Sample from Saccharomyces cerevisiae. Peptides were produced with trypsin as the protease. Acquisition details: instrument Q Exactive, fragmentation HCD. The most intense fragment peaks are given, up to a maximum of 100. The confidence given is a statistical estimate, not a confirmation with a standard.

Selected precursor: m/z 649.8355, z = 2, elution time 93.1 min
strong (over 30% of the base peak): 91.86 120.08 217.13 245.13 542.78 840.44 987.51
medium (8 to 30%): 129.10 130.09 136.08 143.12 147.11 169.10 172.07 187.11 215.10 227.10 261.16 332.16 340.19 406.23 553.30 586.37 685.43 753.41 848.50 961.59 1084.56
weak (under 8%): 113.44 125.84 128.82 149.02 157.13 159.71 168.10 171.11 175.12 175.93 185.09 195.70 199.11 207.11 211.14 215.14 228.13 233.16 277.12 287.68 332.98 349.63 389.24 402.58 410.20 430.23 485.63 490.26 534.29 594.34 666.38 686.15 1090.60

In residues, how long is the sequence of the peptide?
The peptide is 12 residues long.

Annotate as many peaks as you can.
147.11: y1
406.23: y4
553.30: y5
666.38: y6
753.41: y7
840.44: y8
987.51: y9
1084.56: y10
542.78: y10 2+
215.10: b2
129.10: y1-H2O
130.09: y1-NH3
187.11: a2
217.13: int PF-CO
233.16: int LF-CO
245.13: int PF
261.16: int LF
332.16: int PFS
120.08: imm(F)

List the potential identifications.
VDPFSSLFSTAK - very high, 99%